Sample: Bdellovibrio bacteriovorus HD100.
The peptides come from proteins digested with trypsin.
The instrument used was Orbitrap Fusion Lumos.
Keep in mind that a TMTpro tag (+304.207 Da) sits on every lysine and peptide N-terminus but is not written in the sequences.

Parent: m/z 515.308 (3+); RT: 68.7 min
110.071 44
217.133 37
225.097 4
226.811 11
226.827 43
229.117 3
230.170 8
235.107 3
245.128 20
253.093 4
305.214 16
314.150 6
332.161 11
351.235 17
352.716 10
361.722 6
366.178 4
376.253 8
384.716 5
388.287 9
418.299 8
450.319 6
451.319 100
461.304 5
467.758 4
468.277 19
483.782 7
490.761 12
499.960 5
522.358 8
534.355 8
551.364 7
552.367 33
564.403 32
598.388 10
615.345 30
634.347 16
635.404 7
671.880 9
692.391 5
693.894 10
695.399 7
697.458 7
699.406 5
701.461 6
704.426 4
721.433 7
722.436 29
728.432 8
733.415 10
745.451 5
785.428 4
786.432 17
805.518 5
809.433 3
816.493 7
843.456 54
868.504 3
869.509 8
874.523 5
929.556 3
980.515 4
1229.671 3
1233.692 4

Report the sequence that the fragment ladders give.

In neutral form, the 3+ precursor at m/z 515.308 has a mass of 1542.902 Da.

The y-ion series, read from the C-terminus, with a start of 19.018 (water plus a proton):
y1 451.319: +432.301 = K(+304.21)
y2 564.403: +113.084 = L/I
y3 701.461: +137.058 = H
y4 816.493: +115.032 = D
Remainder from the last y ion to MH+: 727.42 = an unassigned stretch

Series: b; read from: N-terminus; start: a proton (1.007):
b1 468.277: +467.270 = Y with the terminal +304.21
b2 615.345: +147.068 = F
b3 728.432: +113.087 = L/I
b4 843.456: +115.024 = D
b5 980.515: +137.059 = H
From the last b ion up to MH+ less water: 545.38 = a mass that would fit K(+304.21) + L/I

Matched to YFIDHLK, 1542.906 Da calc. Caveat: nothing in these steps tells L from I.

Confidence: 99%
Ion assignments:
| m/z | ion |
|---|---|
| 110.071 | Imm-H |
| 225.097 | internal DH-CO |
| 229.117 | internal ID |
| 253.093 | internal DH |
| 305.214 | whole tag |
| 351.235 | y3++ |
| 366.178 | internal IDH |
| 451.319 | y1 |
| 468.277 | b1 |
| 490.761 | b5++ |
| 564.403 | y2 |
| 615.345 | b2 |
| 701.461 | y3 |
| 728.432 | b3 |
| 816.493 | y4 |
| 843.456 | b4 |
| 980.515 | b5 |